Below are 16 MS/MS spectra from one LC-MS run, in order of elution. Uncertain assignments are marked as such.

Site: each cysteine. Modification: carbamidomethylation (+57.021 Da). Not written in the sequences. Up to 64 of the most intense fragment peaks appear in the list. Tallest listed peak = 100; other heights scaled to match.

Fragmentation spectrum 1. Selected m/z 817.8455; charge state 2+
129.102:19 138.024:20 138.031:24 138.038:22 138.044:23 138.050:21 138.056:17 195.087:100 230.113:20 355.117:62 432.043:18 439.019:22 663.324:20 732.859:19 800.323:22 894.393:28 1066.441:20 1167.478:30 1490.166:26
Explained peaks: 195.087 = b2; 355.117 = b3; 1167.478 = y11; 894.393 = y8; 663.324 = y6; 1066.441 = y10
Peptide: GHCITGDCAGALSCR
Match confidence: 90%
Chemical formula: C62H103N23O23S3 | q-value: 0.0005

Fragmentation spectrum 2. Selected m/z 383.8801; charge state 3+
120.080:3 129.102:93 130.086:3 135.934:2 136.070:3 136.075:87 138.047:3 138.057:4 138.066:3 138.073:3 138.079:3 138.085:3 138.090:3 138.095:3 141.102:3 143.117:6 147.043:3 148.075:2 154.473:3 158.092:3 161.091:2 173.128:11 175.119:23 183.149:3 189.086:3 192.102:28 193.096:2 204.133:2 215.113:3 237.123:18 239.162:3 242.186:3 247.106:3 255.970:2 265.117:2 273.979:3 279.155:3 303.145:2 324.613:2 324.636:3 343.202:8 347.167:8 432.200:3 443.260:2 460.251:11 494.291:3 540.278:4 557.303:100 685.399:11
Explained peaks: 557.303 = y5; 136.075 = immonium Y; 175.119 = y1; 237.123 = a2; 460.251 = y4; 685.399 = y6; 343.202 = y6²⁺; 347.167 = y3; 540.278 = y5-NH3; 279.155 = y5²⁺; 189.086 = int. TS; 158.092 = y1-NH3; 242.186 = int. LK; 247.106 = b2-H2O; 443.260 = y8²⁺; 265.117 = b2; 161.091 = int. TS-CO
Peptide: YTSLKPLGDR
Match confidence: 99%
Chemical formula: C51H84N14O16 | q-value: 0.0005

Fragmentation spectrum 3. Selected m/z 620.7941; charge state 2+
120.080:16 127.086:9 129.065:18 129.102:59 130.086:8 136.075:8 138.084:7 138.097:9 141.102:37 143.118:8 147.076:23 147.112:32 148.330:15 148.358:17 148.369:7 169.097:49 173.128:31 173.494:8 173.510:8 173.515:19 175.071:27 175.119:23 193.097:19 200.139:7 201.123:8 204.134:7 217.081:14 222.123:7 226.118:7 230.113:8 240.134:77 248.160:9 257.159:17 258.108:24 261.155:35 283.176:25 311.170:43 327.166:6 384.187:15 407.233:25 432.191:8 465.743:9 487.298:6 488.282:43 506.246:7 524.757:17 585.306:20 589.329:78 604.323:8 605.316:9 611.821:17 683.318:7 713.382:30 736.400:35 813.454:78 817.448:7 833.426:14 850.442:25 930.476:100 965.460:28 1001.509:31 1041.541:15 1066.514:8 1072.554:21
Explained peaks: 589.329 = y6; 129.102 = y1-H2O; 488.282 = y5; 736.400 = y7; 261.155 = y2; 147.112 = y1; 965.460 = y9; 175.071 = b2; 850.442 = y8; 258.108 = b3-H2O; 147.076 = a2; 524.757 = y10-H2O²⁺; 120.080 = immonium F; 1066.514 = y10; 130.086 = y1-NH3
Peptide: SSTDNFTGGLNK
Match confidence: 99%
Chemical formula: C51H81N15O21 | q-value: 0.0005

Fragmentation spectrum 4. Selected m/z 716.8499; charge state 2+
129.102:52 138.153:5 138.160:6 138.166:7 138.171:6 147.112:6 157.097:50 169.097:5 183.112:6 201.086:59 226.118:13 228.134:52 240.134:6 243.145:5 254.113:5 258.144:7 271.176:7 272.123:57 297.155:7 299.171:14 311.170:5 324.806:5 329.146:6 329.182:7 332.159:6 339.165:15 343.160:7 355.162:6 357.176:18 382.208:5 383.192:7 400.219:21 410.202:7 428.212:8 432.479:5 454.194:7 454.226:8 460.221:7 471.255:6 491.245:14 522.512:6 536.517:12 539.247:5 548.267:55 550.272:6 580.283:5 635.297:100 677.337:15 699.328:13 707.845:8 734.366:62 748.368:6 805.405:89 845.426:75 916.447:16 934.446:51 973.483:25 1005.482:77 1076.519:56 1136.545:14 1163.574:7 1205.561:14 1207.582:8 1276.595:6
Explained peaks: 635.297 = y6; 805.405 = y8; 1005.482 = y10; 734.366 = y7; 201.086 = int. AE; 272.123 = int. AEA; 1076.519 = y11; 548.267 = y5; 129.102 = a2; 228.134 = b3; 934.446 = y9; 157.097 = b2; 400.219 = a5; 357.176 = b4; 339.165 = b4-H2O; 1205.561 = y12; 491.245 = y4; 699.328 = b8; 428.212 = b5; 707.845 = prec-H2O²⁺; 410.202 = b5-H2O; 258.144 = y2-H2O; 329.182 = a4; 343.160 = int. AEAA; 1276.595 = y13; 147.112 = y1; 254.113 = int. AEA-H2O
Peptide: GVAEAAEAVSGNTEK
Match confidence: 99%
Chemical formula: C58H97N17O25 | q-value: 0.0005

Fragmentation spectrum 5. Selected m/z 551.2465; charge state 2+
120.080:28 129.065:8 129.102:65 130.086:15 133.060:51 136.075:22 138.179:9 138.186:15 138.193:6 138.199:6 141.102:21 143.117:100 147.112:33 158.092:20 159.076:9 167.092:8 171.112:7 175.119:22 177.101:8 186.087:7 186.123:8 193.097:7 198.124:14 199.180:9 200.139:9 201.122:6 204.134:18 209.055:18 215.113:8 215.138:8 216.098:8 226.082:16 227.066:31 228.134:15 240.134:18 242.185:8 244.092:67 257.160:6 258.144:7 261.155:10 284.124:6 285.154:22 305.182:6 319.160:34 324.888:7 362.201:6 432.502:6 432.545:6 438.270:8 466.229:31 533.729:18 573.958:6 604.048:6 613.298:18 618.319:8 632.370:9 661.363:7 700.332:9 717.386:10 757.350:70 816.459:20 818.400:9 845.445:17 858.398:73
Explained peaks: 858.398 = y8; 757.350 = y7; 244.092 = b2; 129.102 = y1-H2O; 319.160 = y3; 147.112 = y1; 466.229 = y4; 227.066 = b2-NH3; 120.080 = immonium F; 613.298 = y5; 226.082 = b2-H2O; 130.086 = y1-NH3; 700.332 = y6; 216.098 = a2
Peptide: DQTGSFFGDK
Match confidence: 98%
Chemical formula: C48H68N12O18 | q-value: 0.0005

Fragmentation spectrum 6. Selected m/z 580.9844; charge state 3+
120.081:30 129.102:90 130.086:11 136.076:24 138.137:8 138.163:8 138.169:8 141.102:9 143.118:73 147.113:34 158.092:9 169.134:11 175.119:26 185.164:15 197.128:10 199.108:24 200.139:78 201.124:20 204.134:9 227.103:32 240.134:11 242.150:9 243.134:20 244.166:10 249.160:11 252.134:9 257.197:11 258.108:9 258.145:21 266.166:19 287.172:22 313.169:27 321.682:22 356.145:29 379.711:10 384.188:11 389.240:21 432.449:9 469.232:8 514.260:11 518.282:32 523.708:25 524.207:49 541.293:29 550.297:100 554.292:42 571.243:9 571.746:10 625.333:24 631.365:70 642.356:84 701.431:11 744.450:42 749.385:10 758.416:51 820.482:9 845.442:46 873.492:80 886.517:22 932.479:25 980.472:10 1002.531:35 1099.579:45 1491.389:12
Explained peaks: 550.297 = y9²⁺; 129.102 = b2²⁺; 642.356 = b6; 873.492 = y7; 200.139 = int. KA; 631.365 = y5; 1099.579 = y9; 744.450 = y6; 1002.531 = y8; 147.113 = y1; 518.282 = y4; 227.103 = int. PE; 541.293 = y9-H2O²⁺; 356.145 = int. PEE; 313.169 = b6-NH3²⁺; 199.108 = int. PE-CO; 625.333 = b6-NH3; 321.682 = b6²⁺; 258.145 = y2-H2O; 389.240 = y3; 243.134 = int. EI; 257.197 = b2; 130.086 = y1-NH3; 980.472 = b9-NH3; 258.108 = int. ADA; 469.232 = int. PEEI
Peptide: KKADAQPEEIIEIEK
Match confidence: 99%
Chemical formula: C76H129N19O27 | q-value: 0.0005

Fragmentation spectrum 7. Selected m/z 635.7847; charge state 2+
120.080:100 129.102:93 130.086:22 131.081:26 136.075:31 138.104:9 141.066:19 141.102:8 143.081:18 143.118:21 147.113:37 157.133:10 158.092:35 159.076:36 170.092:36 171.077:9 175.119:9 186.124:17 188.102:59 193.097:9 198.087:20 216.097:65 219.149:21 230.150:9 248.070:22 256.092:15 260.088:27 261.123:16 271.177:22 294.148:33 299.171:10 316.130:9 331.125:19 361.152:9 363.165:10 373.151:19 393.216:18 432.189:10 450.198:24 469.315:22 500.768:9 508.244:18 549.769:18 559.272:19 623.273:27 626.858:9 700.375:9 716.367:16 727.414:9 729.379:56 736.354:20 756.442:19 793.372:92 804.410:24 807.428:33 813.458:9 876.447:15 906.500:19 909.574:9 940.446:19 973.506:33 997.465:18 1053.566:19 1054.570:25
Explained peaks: 120.080 = immonium F; 129.102 = y1-H2O; 793.372 = y7; 729.379 = y7-CH4SO; 147.113 = y1; 159.076 = b2; 294.148 = y2; 260.088 = int. SDG; 623.273 = y5; 131.081 = a2; 130.086 = y1-NH3; 736.354 = y6; 940.446 = y8; 559.272 = y5-CH4SO; 141.066 = b2-H2O; 331.125 = b4; 508.244 = y4; 997.465 = y9; 393.216 = y3; 256.092 = b3-H2O; 876.447 = y8-CH4SO; 230.150 = y2-CH4SO
Peptide: ASDGFGLDDVM(+15.99)K
Match confidence: 99%
Chemical formula: C53H83N13O21S | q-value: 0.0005 | Organism: Triticum aestivum

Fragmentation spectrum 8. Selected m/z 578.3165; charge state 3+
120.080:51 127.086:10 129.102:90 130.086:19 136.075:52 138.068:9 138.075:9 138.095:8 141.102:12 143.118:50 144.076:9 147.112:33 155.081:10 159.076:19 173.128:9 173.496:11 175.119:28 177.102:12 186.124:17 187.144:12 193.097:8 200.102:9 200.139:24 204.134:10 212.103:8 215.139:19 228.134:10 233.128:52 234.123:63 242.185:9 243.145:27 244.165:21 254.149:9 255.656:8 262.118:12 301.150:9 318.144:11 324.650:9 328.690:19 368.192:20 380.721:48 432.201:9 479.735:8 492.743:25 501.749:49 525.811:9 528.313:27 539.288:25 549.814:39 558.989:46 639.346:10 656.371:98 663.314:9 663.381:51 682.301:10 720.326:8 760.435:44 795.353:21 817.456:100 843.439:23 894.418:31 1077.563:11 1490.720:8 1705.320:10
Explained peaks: 817.456 = y9; 656.371 = b6; 129.102 = y1-H2O; 136.075 = immonium Y; 120.080 = immonium F; 663.381 = y7; 380.721 = y8²⁺; 760.435 = y8; 147.112 = y1; 528.313 = b5; 539.288 = y11²⁺; 368.192 = int. PGGGV; 328.690 = b6²⁺; 130.086 = y1-NH3; 318.144 = int. PYG; 1077.563 = y11; 639.346 = b6-NH3; 301.150 = int. QTA; 255.656 = b5-H2O²⁺; 212.103 = int. GPG
Peptide: KVQTAQPYGPGGGVVFK
Match confidence: 90%
Chemical formula: C80H125N21O22 | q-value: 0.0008

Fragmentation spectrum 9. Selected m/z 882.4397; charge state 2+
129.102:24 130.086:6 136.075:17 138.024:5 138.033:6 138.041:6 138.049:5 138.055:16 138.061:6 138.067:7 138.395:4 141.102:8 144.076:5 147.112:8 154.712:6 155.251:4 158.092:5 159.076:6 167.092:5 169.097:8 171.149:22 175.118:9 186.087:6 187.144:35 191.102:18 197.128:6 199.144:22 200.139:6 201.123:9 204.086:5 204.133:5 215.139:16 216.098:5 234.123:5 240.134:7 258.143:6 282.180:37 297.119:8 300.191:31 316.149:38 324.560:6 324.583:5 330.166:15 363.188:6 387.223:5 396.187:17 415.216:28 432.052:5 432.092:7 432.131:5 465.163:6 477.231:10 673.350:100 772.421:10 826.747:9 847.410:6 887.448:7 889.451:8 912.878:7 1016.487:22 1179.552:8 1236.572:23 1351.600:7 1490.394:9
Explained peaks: 673.350 = y6; 282.180 = b3-H2O; 187.144 = int. TI-CO; 300.191 = b3; 129.102 = y1-H2O; 1236.572 = y11; 199.144 = b2; 171.149 = a2; 1016.487 = y9; 136.075 = immonium Y; 215.139 = int. TI; 330.166 = int. TID; 477.231 = y4; 772.421 = y7; 201.123 = int. VT; 147.112 = y1; 1179.552 = y10; 1351.600 = y12; 887.448 = y8; 363.188 = y3; 130.086 = y1-NH3; 465.163 = int. DGYE; 258.143 = y2-H2O; 197.128 = int. VP
Peptide: VVTIDGYEDVPVNSEK
Match confidence: 99%
Chemical formula: C77H122N18O29 | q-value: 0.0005

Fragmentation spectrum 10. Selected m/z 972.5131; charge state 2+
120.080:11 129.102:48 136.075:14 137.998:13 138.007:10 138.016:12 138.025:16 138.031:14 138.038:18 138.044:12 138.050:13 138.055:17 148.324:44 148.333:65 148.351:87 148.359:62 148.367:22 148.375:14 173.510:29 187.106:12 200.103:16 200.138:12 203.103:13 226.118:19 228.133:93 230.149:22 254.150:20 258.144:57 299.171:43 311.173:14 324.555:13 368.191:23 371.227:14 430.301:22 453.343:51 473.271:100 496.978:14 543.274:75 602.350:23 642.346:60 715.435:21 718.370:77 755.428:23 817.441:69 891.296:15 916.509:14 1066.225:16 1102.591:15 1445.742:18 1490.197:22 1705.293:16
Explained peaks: 473.271 = y4; 228.133 = b2; 718.370 = y7; 817.441 = y8; 258.144 = int. SIG; 129.102 = y1-H2O; 299.171 = b3; 368.191 = b4-H2O; 230.149 = y2-H2O; 1445.742 = y14; 1102.591 = y10; 916.509 = y9; 200.138 = a2
Peptide: VQASIGANTWVVSGTPQTK
Match confidence: 90%
Chemical formula: C85H138N24O28 | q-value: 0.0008

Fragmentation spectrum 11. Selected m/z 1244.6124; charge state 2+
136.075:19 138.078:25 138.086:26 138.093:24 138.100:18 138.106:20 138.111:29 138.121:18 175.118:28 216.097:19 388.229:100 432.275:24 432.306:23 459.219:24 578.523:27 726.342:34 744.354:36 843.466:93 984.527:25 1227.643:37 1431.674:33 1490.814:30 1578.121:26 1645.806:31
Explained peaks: 388.229 = y3; 843.466 = y8; 744.354 = b8; 726.342 = b8-H2O; 1431.674 = y13; 1645.806 = y15; 175.118 = y1; 459.219 = b5; 216.097 = int. SQ
Peptide: GSSQVEGVVTLTQEDDGPTTVNVR
Match confidence: 90%
Chemical formula: C102H170N30O42 | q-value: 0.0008 | Organism: Triticum aestivum

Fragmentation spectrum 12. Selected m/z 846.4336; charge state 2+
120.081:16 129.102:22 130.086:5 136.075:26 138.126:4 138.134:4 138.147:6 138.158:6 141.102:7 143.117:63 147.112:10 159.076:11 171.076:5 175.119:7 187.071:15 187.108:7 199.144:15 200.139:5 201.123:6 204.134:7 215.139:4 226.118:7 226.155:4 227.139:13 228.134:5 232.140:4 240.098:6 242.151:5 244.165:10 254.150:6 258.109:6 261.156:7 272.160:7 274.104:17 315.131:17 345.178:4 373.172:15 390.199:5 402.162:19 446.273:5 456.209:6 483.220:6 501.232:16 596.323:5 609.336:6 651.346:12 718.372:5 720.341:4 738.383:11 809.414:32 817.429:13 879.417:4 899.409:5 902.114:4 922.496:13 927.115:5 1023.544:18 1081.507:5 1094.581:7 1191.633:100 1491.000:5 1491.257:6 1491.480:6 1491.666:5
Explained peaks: 1191.633 = y11; 809.414 = y7; 136.075 = immonium Y; 402.162 = int. SGEQ; 1023.544 = y9; 315.131 = int. GEQ; 274.104 = int. SGE; 501.232 = b5; 373.172 = b4; 187.071 = int. GE; 922.496 = y8; 651.346 = y12-H2O²⁺; 738.383 = y6; 159.076 = int. GE-CO; 226.118 = b3-H2O; 187.108 = b2; 272.160 = int. TLG; 1094.581 = y10; 175.119 = y1; 483.220 = b5-H2O; 258.109 = int. EQ; 609.336 = y5; 240.098 = int. EQ-H2O; 254.150 = int. TLG-H2O; 446.273 = y4; 596.323 = y11²⁺; 215.139 = int. TL; 232.140 = y2; 345.178 = a4
Peptide: VSGEQPATLAEYTLGR
Match confidence: 99%
Chemical formula: C73H118N20O26 | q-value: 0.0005

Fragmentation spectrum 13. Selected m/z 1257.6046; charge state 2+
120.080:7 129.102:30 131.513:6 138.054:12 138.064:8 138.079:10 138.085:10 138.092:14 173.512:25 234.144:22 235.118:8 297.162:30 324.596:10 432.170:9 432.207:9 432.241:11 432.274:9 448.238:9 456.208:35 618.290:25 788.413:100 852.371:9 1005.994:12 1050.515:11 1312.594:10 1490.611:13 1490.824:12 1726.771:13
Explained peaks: 788.413 = y8; 456.208 = int. PSGVD; 129.102 = y1-H2O; 234.144 = y2; 1726.771 = b16; 1005.994 = y19²⁺; 1050.515 = b10; 1312.594 = b12; 852.371 = b8; 448.238 = y4; 235.118 = int. PH; 120.080 = immonium F
Peptide: NNAGFPHNVVFDEDAVPSGVDVSK
Match confidence: 90%
Chemical formula: C110H164N30O38 | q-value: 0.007 | Organism: Triticum aestivum

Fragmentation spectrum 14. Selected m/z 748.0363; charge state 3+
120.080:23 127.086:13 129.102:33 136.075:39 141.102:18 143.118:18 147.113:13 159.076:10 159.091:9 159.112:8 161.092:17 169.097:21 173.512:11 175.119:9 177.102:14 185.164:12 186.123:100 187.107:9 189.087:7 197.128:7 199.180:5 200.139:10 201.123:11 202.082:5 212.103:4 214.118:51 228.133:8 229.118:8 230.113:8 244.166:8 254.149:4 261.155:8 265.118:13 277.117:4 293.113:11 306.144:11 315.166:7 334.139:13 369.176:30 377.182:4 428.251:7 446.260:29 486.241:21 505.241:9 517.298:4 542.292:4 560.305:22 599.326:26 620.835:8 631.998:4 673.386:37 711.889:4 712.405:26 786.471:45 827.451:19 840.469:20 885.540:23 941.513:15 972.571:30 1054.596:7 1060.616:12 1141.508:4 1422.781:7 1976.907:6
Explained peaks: 786.471 = y7; 136.075 = immonium Y; 673.386 = y6; 129.102 = y1-H2O; 972.571 = y9; 446.260 = y4; 885.540 = y8; 120.080 = immonium F; 560.305 = y5; 334.139 = int. FDA; 147.113 = y1; 265.118 = a2; 293.113 = b2; 428.251 = y4-H2O; 315.166 = int. SNL; 1976.907 = b18-H2O; 542.292 = y5-H2O
Peptide: YEDNFDATSNLSVIINPTTK
Match confidence: 90%
Chemical formula: C98H152N24O36 | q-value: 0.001

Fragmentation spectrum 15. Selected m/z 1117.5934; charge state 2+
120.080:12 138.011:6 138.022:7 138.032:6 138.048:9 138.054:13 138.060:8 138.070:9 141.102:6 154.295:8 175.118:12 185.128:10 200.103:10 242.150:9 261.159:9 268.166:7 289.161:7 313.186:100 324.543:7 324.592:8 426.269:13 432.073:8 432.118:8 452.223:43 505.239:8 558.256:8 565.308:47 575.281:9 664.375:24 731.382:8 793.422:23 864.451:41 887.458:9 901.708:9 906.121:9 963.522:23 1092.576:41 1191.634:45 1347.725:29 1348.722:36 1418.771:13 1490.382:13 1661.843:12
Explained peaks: 313.186 = b3; 565.308 = y4; 1191.634 = y10; 452.223 = y3; 864.451 = y7; 1348.722 = y12 M+1; 1347.725 = y12; 664.375 = y5; 793.422 = y6; 963.522 = y8; 426.269 = b4; 1418.771 = y13; 1661.843 = y15; 175.118 = y1; 120.080 = immonium F; 185.128 = b2; 200.103 = int. AQ; 887.458 = b8; 261.159 = int. LF; 242.150 = int. QL; 289.161 = y2
Peptide: LAQLFDQAGVVEVAEVIYNR
Match confidence: 99%
Chemical formula: C101H160N26O31 | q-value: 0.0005

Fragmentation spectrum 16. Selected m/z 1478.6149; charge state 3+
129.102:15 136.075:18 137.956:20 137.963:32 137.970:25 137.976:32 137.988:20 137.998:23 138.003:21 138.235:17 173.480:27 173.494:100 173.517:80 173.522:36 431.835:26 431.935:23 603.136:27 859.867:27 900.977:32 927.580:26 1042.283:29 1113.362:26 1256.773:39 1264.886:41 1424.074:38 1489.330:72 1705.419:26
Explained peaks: none
Peptide: unidentified

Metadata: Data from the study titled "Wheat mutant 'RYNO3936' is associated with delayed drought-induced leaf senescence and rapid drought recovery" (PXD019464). Sample species: Triticum aestivum. Wheat mutant RYNO3936 and its wild-type parent Tugela DN were subjected to water deficit stress and re-watering. Leaf proteomes were compared over time (day 0, 7, 14, 21) by iTRAQ LC-MS. Sample conditions: material: leaf. The enzyme used for digestion was trypsin. Spectra were acquired on Orbitrap Fusion.